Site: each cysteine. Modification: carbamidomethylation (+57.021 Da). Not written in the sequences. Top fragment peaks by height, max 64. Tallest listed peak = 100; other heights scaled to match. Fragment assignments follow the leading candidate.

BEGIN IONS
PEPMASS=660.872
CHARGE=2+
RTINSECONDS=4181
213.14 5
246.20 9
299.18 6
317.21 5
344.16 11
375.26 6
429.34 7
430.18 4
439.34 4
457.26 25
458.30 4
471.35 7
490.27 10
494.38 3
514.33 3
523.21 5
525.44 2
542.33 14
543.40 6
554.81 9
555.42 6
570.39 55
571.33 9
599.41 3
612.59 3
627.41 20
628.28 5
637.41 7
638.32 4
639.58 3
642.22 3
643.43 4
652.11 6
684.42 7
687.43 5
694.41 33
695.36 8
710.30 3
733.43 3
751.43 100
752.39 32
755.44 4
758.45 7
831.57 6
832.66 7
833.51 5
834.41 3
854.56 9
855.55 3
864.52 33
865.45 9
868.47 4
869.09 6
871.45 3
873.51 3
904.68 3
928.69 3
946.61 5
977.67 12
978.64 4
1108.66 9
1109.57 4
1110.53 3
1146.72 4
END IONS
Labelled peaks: [(375.26, "y3"), (490.27, "y4"), (637.41, "y5"), (694.41, "y6"), (751.43, "y7"), (864.52, "y8"), (977.67, "y9"), (1108.66, "y10"), (554.81, "y10 2+"), (213.14, "b2"), (344.16, "b3"), (457.26, "b4"), (570.39, "b5"), (627.41, "b6"), (684.42, "b7"), (831.57, "b8"), (946.61, "b9"), (1146.72, "b11"), (733.43, "y7-H2O"), (439.34, "b4-H2O"), (429.34, "a4"), (542.33, "a5"), (599.41, "a6"), (458.30, "b4 iso1"), (571.33, "b5 iso1"), (628.28, "b6 iso1"), (695.36, "y6 iso1"), (752.39, "y7 iso1"), (865.45, "y8 iso1"), (978.64, "y9 iso1"), (1109.57, "y10 iso1")]
What it could be: {"LVMLLGGFDSIR": "almost certain, 99%"}
From protein: Aspartate--tRNA(Asp/Asn) ligase (aspS, U1FEL5)
Species: Cutibacterium granulosum
Stretches of unproven order: L1-V2, S10-I11

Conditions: The sample originates from Cutibacterium granulosum DSM 20700. Digestion was done with trypsin. Instrument and fragmentation method: Orbitrap Fusion Lumos, CID. Fragment masses are of low resolution, good to about 0.5 m/z.